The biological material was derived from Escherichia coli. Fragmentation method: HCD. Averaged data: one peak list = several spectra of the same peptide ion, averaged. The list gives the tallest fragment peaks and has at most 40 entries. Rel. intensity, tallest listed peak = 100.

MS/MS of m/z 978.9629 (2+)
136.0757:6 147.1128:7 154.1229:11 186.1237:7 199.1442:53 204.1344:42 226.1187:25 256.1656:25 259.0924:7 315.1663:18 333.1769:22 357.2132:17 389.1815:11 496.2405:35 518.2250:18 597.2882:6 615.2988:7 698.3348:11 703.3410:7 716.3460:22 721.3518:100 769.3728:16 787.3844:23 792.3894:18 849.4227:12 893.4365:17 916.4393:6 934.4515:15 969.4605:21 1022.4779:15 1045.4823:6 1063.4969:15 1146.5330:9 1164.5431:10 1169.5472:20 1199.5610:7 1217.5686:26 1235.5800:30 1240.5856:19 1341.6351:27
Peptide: EETGK[Propionamide]TAFETAPQYEGK [near certain]
Modifications: propionamide on K5 | Elemental formula: C85H129N21O32 | Theoretical neutral mass: 1955.9113 Da | Intensity explained: 55% | Bonds covered: 12 of 16 | Taxon: Escherichia coli
Marked peaks:
136.0757 6 Imm-Y
147.1128 7 y1
154.1229 11 unassigned
186.1237 7 y2-H2O
199.1442 53 unassigned
204.1344 42 y2
226.1187 25 int(PQ)
256.1656 25 unassigned
259.0924 7 b2
315.1663 18 y3-H2O
333.1769 22 y3
357.2132 17 unassigned
389.1815 11 int(PQY)
496.2405 35 y4
518.2250 18 int(PQYE)
597.2882 6 unassigned
615.2988 7 unassigned
698.3348 11 unassigned
703.3410 7 y6-H2O
716.3460 22 unassigned
721.3518 100 y6
769.3728 16 unassigned
787.3844 23 unassigned
792.3894 18 y7
849.4227 12 unassigned
893.4365 17 y8
916.4393 6 unassigned
934.4515 15 unassigned
969.4605 21 unassigned
1022.4779 15 y9
1045.4823 6 unassigned
1063.4969 15 unassigned
1146.5330 9 unassigned
1164.5431 10 unassigned
1169.5472 20 y10
1199.5610 7 unassigned
1217.5686 26 unassigned
1235.5800 30 unassigned
1240.5856 19 y11
1341.6351 27 y12